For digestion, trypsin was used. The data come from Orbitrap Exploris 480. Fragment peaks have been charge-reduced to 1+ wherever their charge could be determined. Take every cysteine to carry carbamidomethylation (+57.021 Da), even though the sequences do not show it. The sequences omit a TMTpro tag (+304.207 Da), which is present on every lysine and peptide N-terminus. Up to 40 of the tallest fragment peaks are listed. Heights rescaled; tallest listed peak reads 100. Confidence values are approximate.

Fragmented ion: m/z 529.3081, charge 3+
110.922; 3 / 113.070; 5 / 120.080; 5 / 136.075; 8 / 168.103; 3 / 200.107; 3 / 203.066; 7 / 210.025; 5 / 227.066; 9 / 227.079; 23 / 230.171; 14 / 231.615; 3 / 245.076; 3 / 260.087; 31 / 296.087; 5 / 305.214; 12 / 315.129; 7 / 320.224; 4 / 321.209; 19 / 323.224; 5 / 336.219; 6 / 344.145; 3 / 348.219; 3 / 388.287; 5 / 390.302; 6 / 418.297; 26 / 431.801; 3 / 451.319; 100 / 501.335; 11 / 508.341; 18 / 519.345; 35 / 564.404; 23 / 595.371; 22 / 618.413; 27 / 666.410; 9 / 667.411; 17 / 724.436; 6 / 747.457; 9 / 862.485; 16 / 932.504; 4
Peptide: ITVEDCLK (prob. 0.99)
Matched intensity: 55%
Neutral mass: 1584.902 Da
Order not fixed by the main ion series: none
Interpreted peaks: int. ED-H2O at 227.066, int. ED at 245.076, whole tag at 305.214, int. VED at 344.145, a1 at 390.302, b1 at 418.297, y1 at 451.319, b2-H2O at 501.335, b2 at 519.345, y2 at 564.404, b3 at 618.413, y3 at 724.436, b4 at 747.457, b5 at 862.485